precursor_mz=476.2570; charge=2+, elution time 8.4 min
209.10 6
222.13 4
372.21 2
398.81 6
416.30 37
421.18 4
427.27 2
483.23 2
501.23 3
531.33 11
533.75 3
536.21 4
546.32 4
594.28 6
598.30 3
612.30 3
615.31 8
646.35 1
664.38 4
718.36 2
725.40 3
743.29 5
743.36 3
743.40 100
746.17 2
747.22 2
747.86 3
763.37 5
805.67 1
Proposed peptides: {"AHPDDLRK": 0.98}
Modified residues: none; Chemical formula: C40H66N14O13; Explained intensity: 71%; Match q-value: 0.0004; Neutral mass: 950.499 Da
Matched peaks:
ion	m/z
b2	209.10
y6^2	372.21
y3	416.30
b4	421.18
y4	531.33
b5	536.21
y5	646.35
y6-18	725.40
y6	743.40

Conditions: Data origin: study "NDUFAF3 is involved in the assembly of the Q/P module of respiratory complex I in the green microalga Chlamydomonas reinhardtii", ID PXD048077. This sample is of Chlamydomonas reinhardtii origin. Conditions of this sample: material: purified mitochondria; extract: immunoprecipitation eluate. Peptides were produced with trypsin as the protease. Instrument: Q Exactive.